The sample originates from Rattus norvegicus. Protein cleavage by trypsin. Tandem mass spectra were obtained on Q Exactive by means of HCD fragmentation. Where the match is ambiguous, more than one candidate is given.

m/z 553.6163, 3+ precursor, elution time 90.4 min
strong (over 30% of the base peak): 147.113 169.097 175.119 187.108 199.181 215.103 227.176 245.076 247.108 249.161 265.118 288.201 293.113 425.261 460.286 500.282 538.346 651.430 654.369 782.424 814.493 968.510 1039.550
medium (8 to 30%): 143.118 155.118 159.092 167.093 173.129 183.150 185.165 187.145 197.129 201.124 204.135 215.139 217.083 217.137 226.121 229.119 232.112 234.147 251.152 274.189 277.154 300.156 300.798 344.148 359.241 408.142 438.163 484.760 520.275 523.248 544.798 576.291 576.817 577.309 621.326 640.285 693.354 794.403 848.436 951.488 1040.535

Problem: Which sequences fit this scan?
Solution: VDEYLAWQH[+57.0215]TALR, probability 90%

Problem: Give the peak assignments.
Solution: {"175.119": "y1", "288.201": "y2", "359.241": "y3", "460.286": "y4", "654.369": "y5", "782.424": "y6", "968.510": "y7", "484.760": "y7++", "1039.550": "y8", "520.275": "y8++", "576.817": "y9++", "215.103": "b2", "344.148": "b3", "951.488": "y7-NH3", "187.108": "a2", "408.142": "internal-DEY", "159.092": "W immonium"}

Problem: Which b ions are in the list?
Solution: b2 and b3.